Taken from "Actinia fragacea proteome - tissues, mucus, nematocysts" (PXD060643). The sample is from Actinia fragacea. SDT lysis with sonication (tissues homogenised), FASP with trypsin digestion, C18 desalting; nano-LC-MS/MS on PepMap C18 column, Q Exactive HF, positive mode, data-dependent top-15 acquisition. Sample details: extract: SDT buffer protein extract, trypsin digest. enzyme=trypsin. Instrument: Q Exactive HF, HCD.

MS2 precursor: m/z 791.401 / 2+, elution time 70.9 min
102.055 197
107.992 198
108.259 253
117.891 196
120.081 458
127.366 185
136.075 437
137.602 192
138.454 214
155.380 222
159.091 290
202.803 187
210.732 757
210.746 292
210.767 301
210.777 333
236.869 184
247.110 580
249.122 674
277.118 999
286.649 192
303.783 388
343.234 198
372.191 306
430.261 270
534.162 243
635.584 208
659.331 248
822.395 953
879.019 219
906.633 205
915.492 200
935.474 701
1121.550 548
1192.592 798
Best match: EFIAWLYNDSPVK 0.99
Modifications: none; Formula: C76H108N16O21; Matched intensity: 55%; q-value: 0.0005; Protein: alpha-L-fucosidase (LOC116295976, A0A6P8I4V7); Precursor neutral mass: 1580.787 Da
Explained peaks: a_1 at 102.055; immonium F at 120.081; immonium Y at 136.075; immonium W at 159.091; a_2 at 249.122; b_2 at 277.118; y_3 at 343.234; b_3-H2O at 372.191; y_4 at 430.261; y_6 at 659.331; y_7 at 822.395; y_8 at 935.474; y_9 at 1121.550; y_10 at 1192.592